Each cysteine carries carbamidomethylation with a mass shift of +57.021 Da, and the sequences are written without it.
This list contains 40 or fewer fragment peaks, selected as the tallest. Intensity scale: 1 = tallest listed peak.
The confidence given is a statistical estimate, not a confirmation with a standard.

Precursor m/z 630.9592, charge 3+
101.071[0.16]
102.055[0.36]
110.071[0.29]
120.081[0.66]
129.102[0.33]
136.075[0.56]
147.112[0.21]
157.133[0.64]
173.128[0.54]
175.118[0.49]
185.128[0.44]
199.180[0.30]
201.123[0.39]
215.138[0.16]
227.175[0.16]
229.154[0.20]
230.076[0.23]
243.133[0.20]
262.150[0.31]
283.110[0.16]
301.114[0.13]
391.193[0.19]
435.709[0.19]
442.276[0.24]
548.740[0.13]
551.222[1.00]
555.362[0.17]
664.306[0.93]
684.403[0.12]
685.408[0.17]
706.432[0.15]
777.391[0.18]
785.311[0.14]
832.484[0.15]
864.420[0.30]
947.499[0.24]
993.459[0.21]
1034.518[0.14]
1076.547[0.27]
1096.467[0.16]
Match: NDALHM[Oxidation]SLESLICESR 0.99
Elemental formula: C76H127N23O29S2
Monoisotopic mass: 1889.8611 Da
Share of listed intensity explained: 41%
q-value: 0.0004
Organism: Homo sapiens
Measured neutral mass: 1889.856 Da
Cleavage: one end was not made by the enzyme
Order taken from the database: N1-D2, L4-L8
What each peak is:
101.071[0.16] n/a
102.055[0.36] imm. E
110.071[0.29] imm. H
120.081[0.66] n/a
129.102[0.33] n/a
136.075[0.56] n/a
147.112[0.21] n/a
157.133[0.64] n/a
173.128[0.54] n/a
175.118[0.49] y1
185.128[0.44] n/a
199.180[0.30] n/a
201.123[0.39] n/a
215.138[0.16] n/a
227.175[0.16] n/a
229.154[0.20] n/a
230.076[0.23] b2
243.133[0.20] n/a
262.150[0.31] y2
283.110[0.16] n/a
301.114[0.13] b3
391.193[0.19] y3
435.709[0.19] n/a
442.276[0.24] n/a
548.740[0.13] b10-H2O++
551.222[1.00] y4
555.362[0.17] n/a
664.306[0.93] y5
684.403[0.12] n/a
685.408[0.17] n/a
706.432[0.15] n/a
777.391[0.18] y6
785.311[0.14] n/a
832.484[0.15] n/a
864.420[0.30] y7
947.499[0.24] n/a
993.459[0.21] y8
1034.518[0.14] n/a
1076.547[0.27] n/a
1096.467[0.16] b10-H2O

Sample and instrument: Sample species: Homo sapiens. Experimental condition: material: cells; treatment: bait: FLAG-S-USP46; extract: tandem affinity purification (anti-FLAG then S-protein). The protease here was trypsin. The peptide ions were fragmented by HCD; the mass spectrometer was Q Exactive.